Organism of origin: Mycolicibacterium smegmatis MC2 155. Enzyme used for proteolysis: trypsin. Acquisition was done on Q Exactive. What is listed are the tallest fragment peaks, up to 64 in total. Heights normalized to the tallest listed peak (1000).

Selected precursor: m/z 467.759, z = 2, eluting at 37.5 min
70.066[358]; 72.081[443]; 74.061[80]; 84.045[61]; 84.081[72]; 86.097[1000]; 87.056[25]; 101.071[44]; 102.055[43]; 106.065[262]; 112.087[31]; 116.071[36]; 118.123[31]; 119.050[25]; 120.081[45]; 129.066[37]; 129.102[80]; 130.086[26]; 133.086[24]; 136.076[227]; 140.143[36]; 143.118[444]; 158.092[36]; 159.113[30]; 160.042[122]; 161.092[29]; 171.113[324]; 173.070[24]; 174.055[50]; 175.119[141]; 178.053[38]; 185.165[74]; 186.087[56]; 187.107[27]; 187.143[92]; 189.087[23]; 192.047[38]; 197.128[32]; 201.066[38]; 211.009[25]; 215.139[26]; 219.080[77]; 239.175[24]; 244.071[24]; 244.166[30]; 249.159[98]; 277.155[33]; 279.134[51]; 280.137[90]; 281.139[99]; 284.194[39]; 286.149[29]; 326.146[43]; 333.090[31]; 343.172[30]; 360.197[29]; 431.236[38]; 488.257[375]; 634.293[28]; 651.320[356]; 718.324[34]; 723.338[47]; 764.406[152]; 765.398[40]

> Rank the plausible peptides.
AVIYGAGQR [secure]

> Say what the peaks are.
72.081 is imm(V) | 84.045 is imm(Q-17) | 86.097 is imm(L/I) | 101.071 is imm(Q) | 112.087 is imm(R-17) | 129.066 is internal GA | 136.076 is imm(Y) | 143.118 is a2 | 158.092 is y1-17 | 171.113 is b2 | 175.119 is y1 | 186.087 is internal GQ | 249.159 is internal IY-28 | 277.155 is internal IY | 284.194 is b3 | 286.149 is y2-17 | 343.172 is y3-17 | 360.197 is y3 | 431.236 is y4 | 488.257 is y5 | 634.293 is y6-17 | 651.320 is y6 | 764.406 is y7

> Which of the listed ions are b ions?
b2 and b3.

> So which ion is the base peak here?
m/z: 86.097 | Ion: imm(L/I) | Description: the immonium ion of leucine or isoleucine

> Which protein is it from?
ESX-1 secretion system protein EccA1 (eccA1, A0QNI9), residues 141 to 149.

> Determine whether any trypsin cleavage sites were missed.
The peptide contains none.